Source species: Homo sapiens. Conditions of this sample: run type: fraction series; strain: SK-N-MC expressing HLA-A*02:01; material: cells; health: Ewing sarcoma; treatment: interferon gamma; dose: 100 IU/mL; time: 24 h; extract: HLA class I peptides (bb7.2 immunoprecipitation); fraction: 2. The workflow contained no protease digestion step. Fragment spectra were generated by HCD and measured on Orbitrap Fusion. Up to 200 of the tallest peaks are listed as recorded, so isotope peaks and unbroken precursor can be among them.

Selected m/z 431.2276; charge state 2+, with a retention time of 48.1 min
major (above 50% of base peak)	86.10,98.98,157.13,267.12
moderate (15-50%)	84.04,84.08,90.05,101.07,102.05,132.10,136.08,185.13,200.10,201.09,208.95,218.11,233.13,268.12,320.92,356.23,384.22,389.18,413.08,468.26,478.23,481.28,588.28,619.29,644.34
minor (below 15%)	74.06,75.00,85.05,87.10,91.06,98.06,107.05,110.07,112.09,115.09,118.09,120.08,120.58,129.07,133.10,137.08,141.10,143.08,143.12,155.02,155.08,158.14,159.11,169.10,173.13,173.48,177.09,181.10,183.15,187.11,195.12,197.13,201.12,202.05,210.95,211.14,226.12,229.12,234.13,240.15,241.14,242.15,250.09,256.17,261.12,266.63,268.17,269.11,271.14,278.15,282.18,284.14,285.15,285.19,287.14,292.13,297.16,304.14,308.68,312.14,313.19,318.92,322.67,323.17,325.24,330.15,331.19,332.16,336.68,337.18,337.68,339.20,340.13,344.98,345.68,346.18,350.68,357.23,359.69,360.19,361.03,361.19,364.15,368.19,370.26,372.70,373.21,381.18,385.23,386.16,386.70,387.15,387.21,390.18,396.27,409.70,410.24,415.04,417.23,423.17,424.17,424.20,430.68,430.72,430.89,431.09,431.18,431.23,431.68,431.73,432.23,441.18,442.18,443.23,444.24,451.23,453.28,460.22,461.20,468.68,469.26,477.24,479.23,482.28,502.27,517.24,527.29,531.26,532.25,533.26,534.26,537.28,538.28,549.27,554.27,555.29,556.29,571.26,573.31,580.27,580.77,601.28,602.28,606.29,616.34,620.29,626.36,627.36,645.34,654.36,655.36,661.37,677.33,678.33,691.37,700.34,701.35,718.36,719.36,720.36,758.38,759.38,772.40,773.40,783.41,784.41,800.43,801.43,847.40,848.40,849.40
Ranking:
#1 ALAGAPYQA [99%]
Molecular formula: C39H60N10O12; Calculated mass: 860.4392 Da; Matched intensity: 39%; Backbone bonds with an ion: 7 of 8; Source protein: D-3-phosphoglycerate dehydrogenase (PHGDH, O43175); Residues: 426-434; Order not shown by the fragments: A1-L2
Ions assigned:
ion	m/z
imm Q-17	84.04
imm Q-17 isotope	85.05
imm L/I	86.10
imm L/I isotope	87.10
y(1)	90.05
imm Q	101.07
imm Y	136.08
imm Y isotope	137.08
a(2)	157.13
a(2) isotope	158.14
b(2)	185.13
y(2)-18	200.10
y(2)-17	201.09
y(2)	218.11
GAP internal	226.12
LAG internal	242.15
b(3)	256.17
a(4)	285.19
AGAP internal	297.16
b(4)	313.19
APY internal	332.16
a(5)	356.23
a(5) isotope	357.23
y(3)-17	364.15
y(3)	381.18
b(5)	384.22
b(5) isotope	385.23
PYQ internal	389.18
PYQ internal isotope	390.18
p^2+	431.23
p^2+ isotope	431.73
a(6)	453.28
y(4)-18	460.22
y(4)-17	461.20
y(4)	478.23
y(4) isotope	479.23
b(6)	481.28
b(6) isotope	482.28
y(5)	549.27
y(6)	606.29
a(7)	616.34
b(7)	644.34
b(7) isotope	645.34
y(7)	677.33
y(7) isotope	678.33
b(8)	772.40
b(8) isotope	773.40